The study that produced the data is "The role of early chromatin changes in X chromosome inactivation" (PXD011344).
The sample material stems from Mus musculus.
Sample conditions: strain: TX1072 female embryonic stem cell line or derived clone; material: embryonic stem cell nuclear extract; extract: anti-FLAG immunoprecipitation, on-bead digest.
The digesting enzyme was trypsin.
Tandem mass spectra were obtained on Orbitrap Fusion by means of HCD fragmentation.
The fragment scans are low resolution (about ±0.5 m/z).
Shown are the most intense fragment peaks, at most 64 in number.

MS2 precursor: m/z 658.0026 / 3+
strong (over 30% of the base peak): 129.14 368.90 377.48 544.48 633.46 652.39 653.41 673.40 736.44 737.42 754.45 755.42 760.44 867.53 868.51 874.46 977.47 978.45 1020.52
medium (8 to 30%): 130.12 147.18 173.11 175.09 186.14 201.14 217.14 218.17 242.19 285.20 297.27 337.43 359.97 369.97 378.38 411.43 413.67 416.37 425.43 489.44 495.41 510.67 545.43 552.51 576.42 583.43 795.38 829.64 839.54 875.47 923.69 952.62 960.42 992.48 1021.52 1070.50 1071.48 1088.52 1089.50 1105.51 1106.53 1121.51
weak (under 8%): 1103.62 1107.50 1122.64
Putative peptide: QRPLTASLQCNSPAQTEK
Conf.: 0.99
Modifications: none
Bonds covered: 10 of 17
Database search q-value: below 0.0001
Organism: Mus musculus
Order taken from the database: Q1-R2, P3-L4, T5-S7, A14-E17
Ions assigned:
129.14: y1-H2O+
147.18: y1+
285.20: b2+
337.43: y6++
489.44: y9++ or b9-H2O++
495.41: b4+
576.42: y5+
652.39: precursor-H2O+++
673.40: y6+
736.44: b7-H2O+
754.45: b7+
755.42: b7+ isotope
760.44: y7+
839.54: a8+
867.53: b8+
868.51: b8+ isotope
874.46: y8+
875.47: y8+ isotope
960.42: y9-NH3+
977.47: y9+
978.45: y9+ isotope
1088.52: y10-NH3+
1089.50: y10-NH3+ isotope
1105.51: y10+
1106.53: y10+ isotope